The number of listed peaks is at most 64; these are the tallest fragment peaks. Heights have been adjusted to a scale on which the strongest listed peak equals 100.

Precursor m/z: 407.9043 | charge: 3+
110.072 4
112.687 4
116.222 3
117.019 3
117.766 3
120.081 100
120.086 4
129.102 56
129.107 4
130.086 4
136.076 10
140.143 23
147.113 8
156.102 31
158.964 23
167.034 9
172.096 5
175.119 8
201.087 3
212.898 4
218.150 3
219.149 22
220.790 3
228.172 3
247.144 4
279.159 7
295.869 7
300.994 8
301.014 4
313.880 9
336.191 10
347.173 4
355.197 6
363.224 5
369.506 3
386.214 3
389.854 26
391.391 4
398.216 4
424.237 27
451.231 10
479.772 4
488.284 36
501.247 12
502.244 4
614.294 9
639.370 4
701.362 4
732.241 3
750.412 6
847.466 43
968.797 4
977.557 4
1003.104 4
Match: FVKPGK(+72.02)QFAK (more likely than not)
Neutral mass: 1220.691 Da
Assignments:
mz,ion
120.081,Imm-F
129.102,y1-H2O
847.466,y7
488.284,y8++
424.237,y7++
219.149,a2
147.113,y1
355.197,int PGK(+72.02)
750.412,y6
479.772,y8-NH3++
130.086,y1-NH3
701.362,int PGK(+72.02)QFA
247.144,b2
347.173,int QFA
228.172,int VK
218.150,y2

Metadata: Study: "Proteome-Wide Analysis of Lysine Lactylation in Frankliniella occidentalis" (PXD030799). The biological material was derived from Frankliniella sp. BIOUG14947-G11. Recorded for this sample: material: whole insect; extract: anti-lactyllysine immunoaffinity enrichment. Proteolysis was carried out with trypsin. Acquisition: HCD on Q Exactive HF.